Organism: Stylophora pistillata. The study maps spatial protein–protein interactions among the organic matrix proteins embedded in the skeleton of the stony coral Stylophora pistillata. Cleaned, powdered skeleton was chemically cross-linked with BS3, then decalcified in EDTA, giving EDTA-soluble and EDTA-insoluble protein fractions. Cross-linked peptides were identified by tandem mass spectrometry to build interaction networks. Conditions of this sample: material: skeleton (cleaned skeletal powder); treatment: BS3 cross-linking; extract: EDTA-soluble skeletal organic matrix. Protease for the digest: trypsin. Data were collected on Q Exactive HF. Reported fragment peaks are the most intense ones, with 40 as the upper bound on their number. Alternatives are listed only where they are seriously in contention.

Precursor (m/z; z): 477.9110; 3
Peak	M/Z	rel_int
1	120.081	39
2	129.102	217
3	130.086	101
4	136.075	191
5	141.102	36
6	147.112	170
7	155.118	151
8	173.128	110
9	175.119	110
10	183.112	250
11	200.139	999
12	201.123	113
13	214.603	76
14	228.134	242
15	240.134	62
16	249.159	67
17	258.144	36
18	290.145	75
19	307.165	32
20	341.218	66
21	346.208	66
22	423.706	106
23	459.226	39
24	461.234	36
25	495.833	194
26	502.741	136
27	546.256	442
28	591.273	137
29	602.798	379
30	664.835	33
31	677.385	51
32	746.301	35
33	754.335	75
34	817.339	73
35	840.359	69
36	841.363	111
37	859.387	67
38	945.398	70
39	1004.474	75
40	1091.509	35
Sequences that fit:
  NLLSSANRDN(+0.98)AQK | very likely
  NLLSSAN(+0.98)RDNAQK | long shot
The site of the modification is ambiguous.
Backbone bonds with an ion: 8 of 12; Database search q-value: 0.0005; Organism: Stylophora pistillata; Measured neutral mass: 1430.711 Da; Order not fixed by the main ion series: N1-L2, N7-D9, A11-Q12
Peak identities (first sequence): y1-H2O 129.102; y1-NH3 130.086; y1 147.112; int LS-CO 173.128; int LS-H2O 183.112; a2 200.139; int LS 201.123; b2 228.134; y2-NH3 258.144; b3 341.218; y3 346.208; y7^2+ 423.706; y8^2+ 459.226; y4 461.234; y9^2+ 502.741; y10^2+ 546.256; y11^2+ 602.798; y9 1004.474; y10 1091.509